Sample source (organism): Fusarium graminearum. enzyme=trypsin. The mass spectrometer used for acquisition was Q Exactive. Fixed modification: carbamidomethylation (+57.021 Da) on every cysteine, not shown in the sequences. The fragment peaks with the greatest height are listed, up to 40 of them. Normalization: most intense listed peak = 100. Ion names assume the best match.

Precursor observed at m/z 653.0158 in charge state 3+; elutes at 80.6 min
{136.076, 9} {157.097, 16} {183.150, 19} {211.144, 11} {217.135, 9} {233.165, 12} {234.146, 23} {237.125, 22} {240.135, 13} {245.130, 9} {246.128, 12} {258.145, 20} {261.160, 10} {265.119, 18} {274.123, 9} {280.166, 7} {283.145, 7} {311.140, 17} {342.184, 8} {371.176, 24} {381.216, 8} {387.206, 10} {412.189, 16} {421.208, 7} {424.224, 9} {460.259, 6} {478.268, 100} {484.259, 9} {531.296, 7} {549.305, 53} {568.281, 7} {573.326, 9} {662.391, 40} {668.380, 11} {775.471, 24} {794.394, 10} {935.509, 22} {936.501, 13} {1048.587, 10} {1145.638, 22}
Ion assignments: {"y2 +SK": 234.146, "y3 +F": 381.216, "y4 +P": 478.268, "y5 +A": 549.305, "y6 +L": 662.391, "y7 +L": 775.471, "y8 +C": 935.509, "y9 +L": 1048.587, "y10 +P": 1145.638, "y10^2": 573.326, "b2 +GV": 157.097, "b3 +T": 258.145, "b4 +Y": 421.208, "b5 +F": 568.281, "y4-18": 460.259, "y5-18": 531.296, "b3-18": 240.135, "b7-18": 794.394, "internal PL-28": 183.150, "internal PL": 211.144, "internal PF-28": 217.135, "internal FL-28": 233.165, "internal TY-28": 237.125, "internal PF": 245.130, "internal LC-28": 246.128, "internal FL": 261.160, "internal TY": 265.119, "internal LC": 274.123, "internal YF-28": 283.145, "internal YF": 311.140, "internal LMP": 342.184, "internal PLC": 371.176, "internal LCL": 387.206, "internal TYF": 412.189, "internal YFL": 424.224, "internal PLCL": 484.259, "internal PLCLLA": 668.380, "Imm-Y": 136.076}
Leading candidate: GVTYFLMPLCLLAPFSK, probability 99%
Precursor mass error: +0.1 ppm; Share of listed intensity explained: 97%; Backbone bonds with an ion: 13 of 16; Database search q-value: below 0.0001; Neutral mass: 1956.026 Da; Residues whose order the peaks leave open: G1-V2, L6-M7, S16-K17